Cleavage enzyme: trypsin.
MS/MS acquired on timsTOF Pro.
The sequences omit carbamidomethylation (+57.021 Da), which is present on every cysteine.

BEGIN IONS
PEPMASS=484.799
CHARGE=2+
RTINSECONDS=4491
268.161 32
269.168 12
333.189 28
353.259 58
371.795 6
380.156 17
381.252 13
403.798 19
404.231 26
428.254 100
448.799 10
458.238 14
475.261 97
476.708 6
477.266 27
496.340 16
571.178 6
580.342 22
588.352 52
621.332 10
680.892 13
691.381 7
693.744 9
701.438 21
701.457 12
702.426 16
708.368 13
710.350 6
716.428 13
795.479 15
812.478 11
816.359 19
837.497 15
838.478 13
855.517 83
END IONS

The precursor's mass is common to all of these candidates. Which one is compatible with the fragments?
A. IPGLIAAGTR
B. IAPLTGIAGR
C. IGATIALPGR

The answer is A. b and y ions matched to peaks: 9 for A, 2 for B and 2 for C.

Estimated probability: 99%
Peak identities:
| m/z | ion |
|---|---|
| 268.16 | b3 |
| 333.19 | y3 |
| 353.26 | a4 |
| 381.25 | b4 |
| 404.23 | y4 |
| 428.25 | y9++ |
| 458.24 | y5-NH3 |
| 475.26 | y5 |
| 588.35 | y6 |
| 701.44 | y7 |
| 837.50 | y9-H2O |
| 838.48 | y9-NH3 |
| 855.52 | y9 |